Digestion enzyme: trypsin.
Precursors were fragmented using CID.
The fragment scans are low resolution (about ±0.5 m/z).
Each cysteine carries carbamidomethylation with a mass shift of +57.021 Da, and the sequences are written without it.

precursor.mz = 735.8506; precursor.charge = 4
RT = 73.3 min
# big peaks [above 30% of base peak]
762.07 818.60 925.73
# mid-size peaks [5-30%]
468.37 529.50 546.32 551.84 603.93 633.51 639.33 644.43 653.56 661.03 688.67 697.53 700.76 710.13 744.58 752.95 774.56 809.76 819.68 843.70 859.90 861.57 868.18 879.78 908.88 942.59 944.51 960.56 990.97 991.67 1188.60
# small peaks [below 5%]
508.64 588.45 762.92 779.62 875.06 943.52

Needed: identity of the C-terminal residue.
Arginine (R).

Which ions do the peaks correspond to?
[(944.51, "y8"), (551.84, "y10²⁺ +SA"), (633.51, "y11²⁺ +Y"), (697.53, "y12²⁺ +Q"), (762.07, "y13²⁺ +E"), (818.60, "y14²⁺ +I"), (868.18, "y15²⁺ +V"), (925.73, "y16²⁺ +D"), (990.97, "y17²⁺ +M"), (661.03, "y17³⁺"), (908.88, "y23³⁺"), (861.57, "b7"), (960.56, "b8 +V"), (603.93, "b10²⁺ +MD"), (653.56, "b11²⁺ +V"), (710.13, "b12²⁺ +I"), (774.56, "b13²⁺ +E"), (752.95, "y13-H2O²⁺"), (468.37, "b4-H2O"), (942.59, "b8-H2O"), (1188.60, "b10-H2O"), (700.76, "b12-H2O²⁺"), (546.32, "b9²⁺ or y14³⁺")]

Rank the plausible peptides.
ESLRPYDVMDVIEQYSAGHLDM[Oxidation]LSR (confidence 0.99)

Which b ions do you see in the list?
b7, b8, b10, b11, b12 and b13.